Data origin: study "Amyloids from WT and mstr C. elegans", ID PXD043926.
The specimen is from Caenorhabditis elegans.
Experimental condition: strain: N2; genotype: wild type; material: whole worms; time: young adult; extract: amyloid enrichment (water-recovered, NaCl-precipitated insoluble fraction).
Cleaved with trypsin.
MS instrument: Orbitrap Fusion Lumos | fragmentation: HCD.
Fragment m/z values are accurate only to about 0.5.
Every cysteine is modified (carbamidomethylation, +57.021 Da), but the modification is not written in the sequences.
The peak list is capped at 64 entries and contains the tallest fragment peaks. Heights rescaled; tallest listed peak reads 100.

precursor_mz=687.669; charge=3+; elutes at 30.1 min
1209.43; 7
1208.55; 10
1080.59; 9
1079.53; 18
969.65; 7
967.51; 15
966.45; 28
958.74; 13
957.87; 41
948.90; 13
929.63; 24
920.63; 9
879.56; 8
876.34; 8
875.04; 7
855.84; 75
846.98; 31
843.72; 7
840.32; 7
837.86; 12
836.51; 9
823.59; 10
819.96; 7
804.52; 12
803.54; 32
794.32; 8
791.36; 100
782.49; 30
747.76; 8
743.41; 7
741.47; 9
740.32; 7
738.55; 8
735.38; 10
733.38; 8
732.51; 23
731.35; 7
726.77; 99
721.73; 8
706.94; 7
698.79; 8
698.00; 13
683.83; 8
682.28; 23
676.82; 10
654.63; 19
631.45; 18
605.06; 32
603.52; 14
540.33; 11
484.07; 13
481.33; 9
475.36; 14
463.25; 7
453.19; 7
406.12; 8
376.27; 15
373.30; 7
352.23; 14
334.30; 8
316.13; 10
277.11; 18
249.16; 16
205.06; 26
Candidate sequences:
1. FGFEEGSVELYAEKVSNR (very strong)
PTMs: none | Elemental formula: C92H137N23O31 | Calculated mass: 2059.9851 Da | Backbone bonds with an ion: 15 of 17 | Protein match: Small ribosomal subunit protein uS3 (rps-3, P48152) | Residues: 79-96 | Protein's organism: Caenorhabditis elegans | Measured neutral mass: 2059.985 Da | Order not fixed by the main ion series: S16-R18
Ion assignments:
1209.43; 7 (y(10) isotope)
1208.55; 10 (y(10))
1080.59; 9 (y(9) isotope)
1079.53; 18 (y(9))
969.65; 7 (?)
967.51; 15 (y(8) isotope)
966.45; 28 (y(8))
958.74; 13 (?)
957.87; 41 (y(17)^2+)
948.90; 13 (?)
929.63; 24 (?)
920.63; 9 (?)
879.56; 8 (?)
876.34; 8 (?)
875.04; 7 (?)
855.84; 75 (y(15)^2+)
846.98; 31 (?)
843.72; 7 (b(15)^2+)
840.32; 7 (?)
837.86; 12 (?)
836.51; 9 (?)
823.59; 10 (?)
819.96; 7 (?)
804.52; 12 (y(7) isotope)
803.54; 32 (y(7))
794.32; 8 (b(14)^2+)
791.36; 100 (y(14)^2+)
782.49; 30 (?)
747.76; 8 (?)
743.41; 7 (?)
741.47; 9 (?)
740.32; 7 (?)
738.55; 8 (?)
735.38; 10 (?)
733.38; 8 (y(6) isotope)
732.51; 23 (y(6))
731.35; 7 (?)
726.77; 99 (y(13)^2+)
721.73; 8 (?)
706.94; 7 (?)
698.79; 8 (?)
698.00; 13 (y(12)^2+)
683.83; 8 (?)
682.28; 23 (?)
676.82; 10 (?)
654.63; 19 (y(11)^2+)
631.45; 18 (?)
605.06; 32 (y(10)^2+)
603.52; 14 (y(5))
540.33; 11 (y(9)^2+)
484.07; 13 (y(8)^2+)
481.33; 9 (b(4))
475.36; 14 (y(4))
463.25; 7 (b(4)-H2O)
453.19; 7 (a(4))
406.12; 8 (?)
376.27; 15 (y(3))
373.30; 7 (?)
352.23; 14 (b(3))
334.30; 8 (?)
316.13; 10 (?)
277.11; 18 (?)
249.16; 16 (?)
205.06; 26 (b(2))